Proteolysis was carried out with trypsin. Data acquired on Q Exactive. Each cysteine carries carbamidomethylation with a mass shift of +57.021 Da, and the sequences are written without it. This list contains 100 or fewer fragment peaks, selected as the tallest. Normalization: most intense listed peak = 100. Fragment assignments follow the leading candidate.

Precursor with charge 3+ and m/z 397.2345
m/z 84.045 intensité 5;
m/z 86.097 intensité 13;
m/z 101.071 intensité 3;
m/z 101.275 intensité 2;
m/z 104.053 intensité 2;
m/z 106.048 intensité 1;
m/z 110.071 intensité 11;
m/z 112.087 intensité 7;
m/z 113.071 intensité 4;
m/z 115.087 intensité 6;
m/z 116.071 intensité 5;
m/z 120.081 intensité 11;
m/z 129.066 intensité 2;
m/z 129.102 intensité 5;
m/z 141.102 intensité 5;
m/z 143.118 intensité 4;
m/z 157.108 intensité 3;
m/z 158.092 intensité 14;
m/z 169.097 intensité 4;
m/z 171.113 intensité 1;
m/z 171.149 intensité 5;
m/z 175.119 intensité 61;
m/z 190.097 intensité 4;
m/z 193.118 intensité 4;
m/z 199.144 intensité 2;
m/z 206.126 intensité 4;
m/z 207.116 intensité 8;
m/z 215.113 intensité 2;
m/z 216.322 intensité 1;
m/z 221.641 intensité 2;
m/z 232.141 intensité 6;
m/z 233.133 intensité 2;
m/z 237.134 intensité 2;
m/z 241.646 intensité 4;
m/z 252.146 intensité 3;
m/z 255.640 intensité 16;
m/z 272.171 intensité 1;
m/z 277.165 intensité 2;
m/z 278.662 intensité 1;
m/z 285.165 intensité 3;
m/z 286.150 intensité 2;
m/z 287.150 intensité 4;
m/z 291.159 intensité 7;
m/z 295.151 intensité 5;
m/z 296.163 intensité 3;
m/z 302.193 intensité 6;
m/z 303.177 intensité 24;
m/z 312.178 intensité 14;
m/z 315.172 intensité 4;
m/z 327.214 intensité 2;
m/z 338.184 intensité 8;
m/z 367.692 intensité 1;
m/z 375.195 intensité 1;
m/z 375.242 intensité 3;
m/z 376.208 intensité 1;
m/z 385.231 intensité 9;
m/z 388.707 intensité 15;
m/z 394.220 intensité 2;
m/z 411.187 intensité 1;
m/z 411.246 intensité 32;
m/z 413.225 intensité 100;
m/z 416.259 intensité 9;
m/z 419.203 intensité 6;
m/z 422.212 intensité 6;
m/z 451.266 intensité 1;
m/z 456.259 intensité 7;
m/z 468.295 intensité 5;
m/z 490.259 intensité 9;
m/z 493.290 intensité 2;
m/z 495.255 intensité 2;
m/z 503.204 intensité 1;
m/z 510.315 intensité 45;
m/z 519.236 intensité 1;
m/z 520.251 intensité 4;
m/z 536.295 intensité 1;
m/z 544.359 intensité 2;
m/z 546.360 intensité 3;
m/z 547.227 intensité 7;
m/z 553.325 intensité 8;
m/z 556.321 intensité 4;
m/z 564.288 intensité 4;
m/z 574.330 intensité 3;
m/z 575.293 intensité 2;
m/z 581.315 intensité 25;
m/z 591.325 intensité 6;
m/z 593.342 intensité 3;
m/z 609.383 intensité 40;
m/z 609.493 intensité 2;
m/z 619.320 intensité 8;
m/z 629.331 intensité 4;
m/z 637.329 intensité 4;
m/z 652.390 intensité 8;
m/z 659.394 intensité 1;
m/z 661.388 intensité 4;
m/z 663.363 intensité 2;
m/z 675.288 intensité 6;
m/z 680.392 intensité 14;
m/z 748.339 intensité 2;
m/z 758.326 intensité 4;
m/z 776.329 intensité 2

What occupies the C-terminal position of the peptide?
Arginine (R).

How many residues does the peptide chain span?
11 residues long.

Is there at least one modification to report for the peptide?
Negative.

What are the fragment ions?
175.12 y1 +R; 312.18 y2 +H; 411.25 y3 +V; 206.13 y3 2+; 510.32 y4 +V; 609.38 y5 +V; 285.17 b3 +RAG; 413.23 b4 +Q; 207.12 b4 2+; 255.64 b5 2+ +P; 581.32 b6 +A; 291.16 b6 2+; 157.11 y1-H2O; 158.09 y1-NH3; 295.15 y2-NH3; 394.22 y3-NH3; 493.29 y4-NH3; 564.29 b6-NH3; 663.36 b7-NH3; 385.23 a4; 129.07 int(AG); 141.10 int(PA-CO); 143.12 int(AV-CO); 169.10 int(PA); 171.11 int(AV); 171.15 int(VV-CO); 199.14 int(VV); 237.13 int(VH); 84.05 imm. Q-NH3; 101.07 imm. Q; 110.07 imm. H; 112.09 imm. R-NH3

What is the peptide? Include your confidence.
RAGQPAVVVHR, firm, 99%

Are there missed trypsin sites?
Yes; the enzyme missed 1, after R1.

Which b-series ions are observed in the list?
b3, b4, b5 and b6.

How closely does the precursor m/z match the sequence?
We calculate m/z 397.2353, so the error is -1.9 ppm.

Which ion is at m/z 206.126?
The m/z 206.126 peak is y3 2+, meaning the last 3 residues (VHR), charge 2+.